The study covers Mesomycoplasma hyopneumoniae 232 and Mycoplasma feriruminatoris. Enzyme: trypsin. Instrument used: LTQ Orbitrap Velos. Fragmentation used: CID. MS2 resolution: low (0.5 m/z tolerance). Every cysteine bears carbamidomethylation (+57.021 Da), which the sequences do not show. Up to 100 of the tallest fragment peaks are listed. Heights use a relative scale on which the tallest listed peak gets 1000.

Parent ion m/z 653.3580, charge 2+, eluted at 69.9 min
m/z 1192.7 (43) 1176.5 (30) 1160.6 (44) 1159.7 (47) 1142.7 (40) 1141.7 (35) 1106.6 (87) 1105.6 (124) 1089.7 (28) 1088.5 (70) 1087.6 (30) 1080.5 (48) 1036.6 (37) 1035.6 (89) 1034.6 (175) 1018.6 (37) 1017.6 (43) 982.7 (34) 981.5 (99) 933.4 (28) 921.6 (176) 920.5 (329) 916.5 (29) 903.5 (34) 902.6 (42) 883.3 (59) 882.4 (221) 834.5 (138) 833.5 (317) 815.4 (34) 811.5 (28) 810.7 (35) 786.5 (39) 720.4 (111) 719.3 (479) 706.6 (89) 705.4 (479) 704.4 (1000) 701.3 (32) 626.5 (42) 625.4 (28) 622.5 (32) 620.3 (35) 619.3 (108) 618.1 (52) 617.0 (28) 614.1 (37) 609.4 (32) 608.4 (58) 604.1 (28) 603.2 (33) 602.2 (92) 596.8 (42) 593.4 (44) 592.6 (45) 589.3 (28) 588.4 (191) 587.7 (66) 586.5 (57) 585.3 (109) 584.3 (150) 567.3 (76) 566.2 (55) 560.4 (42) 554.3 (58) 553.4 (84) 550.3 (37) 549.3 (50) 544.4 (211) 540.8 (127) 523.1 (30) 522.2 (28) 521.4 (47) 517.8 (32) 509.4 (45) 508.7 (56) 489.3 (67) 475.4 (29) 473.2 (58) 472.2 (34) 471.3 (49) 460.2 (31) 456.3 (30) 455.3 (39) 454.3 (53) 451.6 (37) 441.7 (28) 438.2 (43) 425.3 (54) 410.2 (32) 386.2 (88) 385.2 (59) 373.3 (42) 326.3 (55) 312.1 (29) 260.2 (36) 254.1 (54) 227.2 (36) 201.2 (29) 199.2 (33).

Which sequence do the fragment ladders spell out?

The neutral mass of the precursor (m/z 653.3580, 2+) is 1304.701 Da.

For the y series, read from the C-terminus and start from water plus a proton (19.018):
y2 260.2: +241.2 = perhaps K/Q + L/I (order unknown)
y3 373.3: +113.1 = L/I
y(n) 704.4: +331.1 = a gap, not read here
y(n) 833.5: +129.1 = E
y(n) 920.5: +87.0 = S
y(n) 1034.6: +114.1 = N
y(n) 1105.6: +71.0 = A
y(n) 1192.7: +87.1 = S
From the final y ion to the whole peptide (MH+): 113.0 = L/I

b ladder as read from the N-terminus, with a proton (1.007) as the base:
b2 201.2: +200.2 = perhaps A + E, or L/I + S, or T + V (order unknown)
b4 386.2: +185.0 = perhaps A + N, or G + K/Q (order unknown)
b5 473.2: +87.0 = S
b6 602.2: +129.0 = E
b(n) 933.4: +331.2 = a gap, not read here
b(n) 1159.7: +226.3 = perhaps E + P, or L/I + L/I (order unknown)
Going from the last b ion to the whole peptide (MH+ minus water): 128.0 = K/Q

The complement of y 260.2 lies 113.2 from b 1159.7: L/I

Partial sequence: LSANSE{331.2}LL(K/Q). Any L could be I.

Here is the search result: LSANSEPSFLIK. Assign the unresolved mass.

PSF weighs 331.153, for the gap of 331.2.
Calculated mass 1304.698 Da; observed 1304.701 Da.

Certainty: near certain, 99%
Fragment ions:
201.2,b2
254.1,b3-H2O
260.2,y2
373.3,y3
386.2,b4
473.2,b5
544.4,y10-H2O++
553.4,y10++
584.3,b6-H2O
602.2,b6
603.2,b6 isotope
704.4,y6
705.4,y6 isotope
833.5,y7
834.5,y7 isotope
920.5,y8
921.6,y8 isotope
933.4,b9
1017.6,y9-NH3
1034.6,y9
1035.6,y9 isotope
1087.6,y10-H2O
1088.5,y10-NH3
1089.7,y10-NH3 isotope
1105.6,y10
1106.6,y10 isotope
1159.7,b11
1192.7,y11